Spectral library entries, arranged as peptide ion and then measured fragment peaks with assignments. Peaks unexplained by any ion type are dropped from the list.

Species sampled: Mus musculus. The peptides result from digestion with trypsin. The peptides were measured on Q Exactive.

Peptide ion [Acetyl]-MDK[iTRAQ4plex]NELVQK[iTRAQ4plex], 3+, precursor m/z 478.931
- Masse 102.055 Int. 91 Imm-E
- Masse 104.053 Int. 169 Imm-M
- Masse 145.108 Int. 224 cleaved tag
- Masse 146.063 Int. 290 a1
- Masse 174.058 Int. 242 b1
- Masse 291.215 Int. 825 y1
- Masse 387.247 Int. 112 internal K[iTRAQ4plex]N
- Masse 388.230 Int. 110 internal DK[iTRAQ4plex]
- Masse 401.264 Int. 365 y2-H2O
- Masse 402.246 Int. 942 y2-NH3
- Masse 402.688 Int. 163 b5^2+
- Masse 419.273 Int. 545 y2
- Masse 502.274 Int. 166 internal DK[iTRAQ4plex]N
- Masse 516.290 Int. 137 internal K[iTRAQ4plex]NE
- Masse 518.342 Int. 654 y3
- Masse 533.288 Int. 97 a3
- Masse 561.283 Int. 307 b3
- Masse 631.317 Int. 296 internal DK[iTRAQ4plex]NE
- Masse 631.425 Int. 118 y4
- Masse 647.331 Int. 118 a4
- Masse 675.326 Int. 599 b4
- Masse 776.374 Int. 286 a5
- Masse 804.368 Int. 999 b5
- Masse 917.452 Int. 170 b6
Chance of being right: 99%

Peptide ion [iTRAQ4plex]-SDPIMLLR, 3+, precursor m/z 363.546
- Masse 104.053 Int. 145 Imm-M
- Masse 145.108 Int. 154 cleaved tag
- Masse 158.092 Int. 191 y1-NH3
- Masse 175.119 Int. 704 y1
- Masse 204.146 Int. 49 a1
- Masse 232.141 Int. 124 b1
- Masse 271.176 Int. 226 y2-NH3
- Masse 288.203 Int. 191 y2
- Masse 347.168 Int. 999 b2
- Masse 384.260 Int. 60 y3-NH3
- Masse 401.286 Int. 335 y3
- Masse 444.221 Int. 117 b3
- Masse 515.300 Int. 44 y4-NH3
- Masse 532.327 Int. 482 y4
- Masse 557.302 Int. 67 b4
Chance of being right: 99%

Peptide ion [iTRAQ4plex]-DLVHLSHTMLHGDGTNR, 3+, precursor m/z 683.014
- Masse 110.071 Int. 999 Imm-H
- Masse 145.109 Int. 325 cleaved tag
- Masse 158.093 Int. 180 y1-NH3
- Masse 175.119 Int. 971 y1
- Masse 251.150 Int. 161 internal HL
- Masse 260.136 Int. 339 b1
- Masse 272.135 Int. 170 y2-NH3
- Masse 289.161 Int. 158 y2
- Masse 373.220 Int. 496 b2
- Masse 378.672 Int. 201 y7^2+
- Masse 444.293 Int. 158 a3
- Masse 447.231 Int. 918 y4
- Masse 472.289 Int. 641 b3
- Masse 515.283 Int. 465 b8-H2O^2+
- Masse 581.353 Int. 209 a4
- Masse 609.347 Int. 443 b4
- Masse 611.280 Int. 157 y11-NH3^2+
- Masse 619.280 Int. 667 y6
- Masse 722.433 Int. 170 b5
- Masse 756.338 Int. 643 y7
- Masse 791.452 Int. 168 b6-H2O
- Masse 869.421 Int. 319 y8
- Masse 1000.460 Int. 339 y9
- Masse 1101.508 Int. 284 y10
- Masse 1221.548 Int. 232 y11-NH3
Chance of being right: 99%

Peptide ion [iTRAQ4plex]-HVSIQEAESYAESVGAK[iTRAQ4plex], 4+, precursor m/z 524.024
- Masse 102.055 Int. 173 Imm-E
- Masse 110.071 Int. 101 Imm-H
- Masse 136.076 Int. 592 Imm-Y
- Masse 145.108 Int. 225 cleaved tag
- Masse 201.087 Int. 121 internal EA
- Masse 291.215 Int. 584 y1
- Masse 362.252 Int. 199 y2
- Masse 419.274 Int. 999 y3
- Masse 419.730 Int. 257 b6^2+
- Masse 455.249 Int. 169 b7^2+
- Masse 468.269 Int. 129 b3
- Masse 518.343 Int. 136 y4
- Masse 554.281 Int. 280 b9-H2O^2+
- Masse 563.287 Int. 119 b9^2+
- Masse 563.343 Int. 127 b4-H2O
- Masse 581.353 Int. 105 b4
- Masse 605.375 Int. 100 y5
- Masse 709.412 Int. 159 b5
- Masse 838.456 Int. 151 b6
- Masse 1107.552 Int. 154 b9-H2O
Chance of being right: 99%